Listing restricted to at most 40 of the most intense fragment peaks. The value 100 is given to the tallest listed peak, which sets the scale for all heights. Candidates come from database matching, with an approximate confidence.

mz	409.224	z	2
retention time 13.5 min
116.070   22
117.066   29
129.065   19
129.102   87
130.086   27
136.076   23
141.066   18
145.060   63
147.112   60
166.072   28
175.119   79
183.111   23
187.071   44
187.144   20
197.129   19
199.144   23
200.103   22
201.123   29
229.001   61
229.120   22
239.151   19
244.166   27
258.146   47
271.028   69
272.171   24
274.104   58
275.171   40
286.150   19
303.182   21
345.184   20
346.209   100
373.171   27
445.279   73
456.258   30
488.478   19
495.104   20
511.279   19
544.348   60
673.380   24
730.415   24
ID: SGEVVAQK
Chance of being right: 0.99
Modifications: none
Monoisotopic mass: 816.4341 Da
Intensity explained: 59%
Cleavages seen: 7 of 7
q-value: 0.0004
Stretches of unproven order: none
Labelled peaks:
116.070   22 ?
117.066   29 a2
129.065   19 ?
129.102   87 y1-H2O
130.086   27 y1-NH3
136.076   23 ?
141.066   18 ?
145.060   63 b2
147.112   60 y1
166.072   28 ?
175.119   79 ?
183.111   23 ?
187.071   44 int(GE)
187.144   20 ?
197.129   19 ?
199.144   23 int(VV)
200.103   22 int(AQ)
201.123   29 int(EV-CO)
229.001   61 ?
229.120   22 int(EV)
239.151   19 ?
244.166   27 ?
258.146   47 y2-NH3
271.028   69 ?
272.171   24 ?
274.104   58 b3
275.171   40 y2
286.150   19 ?
303.182   21 ?
345.184   20 ?
346.209   100 y3
373.171   27 b4
445.279   73 y4
456.258   30 ?
488.478   19 ?
495.104   20 ?
511.279   19 ?
544.348   60 y5
673.380   24 y6
730.415   24 y7

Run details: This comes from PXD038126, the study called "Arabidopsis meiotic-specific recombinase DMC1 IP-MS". The sample was sourced from Arabidopsis thaliana. The sample: treatment: anti-FLAG immunoprecipitation. The enzyme used for digestion was trypsin. MS instrument: Orbitrap Fusion Lumos | fragmentation: HCD.